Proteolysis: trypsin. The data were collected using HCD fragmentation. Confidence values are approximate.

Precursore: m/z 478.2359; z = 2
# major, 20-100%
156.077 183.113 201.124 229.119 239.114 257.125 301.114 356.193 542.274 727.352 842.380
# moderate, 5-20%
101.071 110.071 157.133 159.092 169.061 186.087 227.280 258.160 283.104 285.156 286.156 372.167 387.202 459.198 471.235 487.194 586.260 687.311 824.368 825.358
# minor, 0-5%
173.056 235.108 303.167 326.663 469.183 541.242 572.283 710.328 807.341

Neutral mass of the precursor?
First m/z − 1.00728, then × 2: 954.457 Da.

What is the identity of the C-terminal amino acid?
H (histidine).

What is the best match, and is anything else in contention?
#1 IDGQWVTH | 99%

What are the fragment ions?
imm Q at 101.07 | imm H at 110.07 | y1 at 156.08 | imm W at 159.09 | int DG at 173.06 | int GQ at 186.09 | a2 at 201.12 | b2 at 229.12 | y2-H2O at 239.11 | y2 at 257.13 | int WV-CO at 258.16 | int WV at 286.16 | int DGQ at 301.11 | y5-H2O^2 at 326.66 | y3 at 356.19 | int GQW at 372.17 | int WVT at 387.20 | int GQWV at 471.24 | int DGQW at 487.19 | y4 at 542.27 | y6-NH3 at 710.33 | y6 at 727.35 | y7-H2O at 824.37 | y7-NH3 at 825.36 | y7 at 842.38